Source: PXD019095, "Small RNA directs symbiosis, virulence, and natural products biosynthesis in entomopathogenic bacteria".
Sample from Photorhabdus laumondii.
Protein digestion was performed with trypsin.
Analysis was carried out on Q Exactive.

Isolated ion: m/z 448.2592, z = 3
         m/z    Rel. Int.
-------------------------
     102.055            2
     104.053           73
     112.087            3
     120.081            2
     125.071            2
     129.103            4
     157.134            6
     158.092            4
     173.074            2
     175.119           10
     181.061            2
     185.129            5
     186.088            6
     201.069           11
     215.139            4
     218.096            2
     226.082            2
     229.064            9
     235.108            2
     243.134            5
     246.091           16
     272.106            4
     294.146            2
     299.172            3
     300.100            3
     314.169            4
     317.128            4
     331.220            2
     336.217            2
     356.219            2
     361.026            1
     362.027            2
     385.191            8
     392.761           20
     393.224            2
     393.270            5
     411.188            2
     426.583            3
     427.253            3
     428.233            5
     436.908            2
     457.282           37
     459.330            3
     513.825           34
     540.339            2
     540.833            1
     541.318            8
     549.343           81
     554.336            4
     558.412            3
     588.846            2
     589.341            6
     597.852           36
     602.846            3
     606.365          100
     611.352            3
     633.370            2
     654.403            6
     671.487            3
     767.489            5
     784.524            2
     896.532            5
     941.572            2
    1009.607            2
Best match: MNALELLLNRR, probability 0.99
Calculated mass: 1341.7551 Da
Precursor mass error: +0.5 ppm
Explained intensity: 85%
Backbone bonds with an ion: 8 of 10
Protein match: Putative NAD(P)H nitroreductase (GPY51_02340, A0A6L9JFI4)
Protein positions: 1-11
Order not fixed by the main ion series: L7-N9
Fragment annotation:
mz,ion
102.055,immonium E
104.053,immonium M
112.087,immonium R-NH3
157.134,int(AL-CO)
158.092,y1-NH3+
175.119,y1+
185.129,int(AL)
186.088,int(NA)
215.139,int(LE-CO)
218.096,a2+
229.064,b2-NH3+
243.134,int(LE)
246.091,b2+
299.172,int(NAL)
300.100,b3-NH3+
314.169,int(ALE)
317.128,b3+
331.220,y2+
336.217,y5++
356.219,int(LEL)
392.761,y6++
427.253,y3-H2O+
428.233,y3-NH3+
457.282,y7++
513.825,y8++
540.339,y9-H2O++
540.833,y9-NH3++
541.318,y4-NH3+
549.343,y9++
597.852,y10-NH3++
606.365,y10++
654.403,y5-NH3+
767.489,y6-NH3+
896.532,y7-NH3+
1009.607,y8-NH3+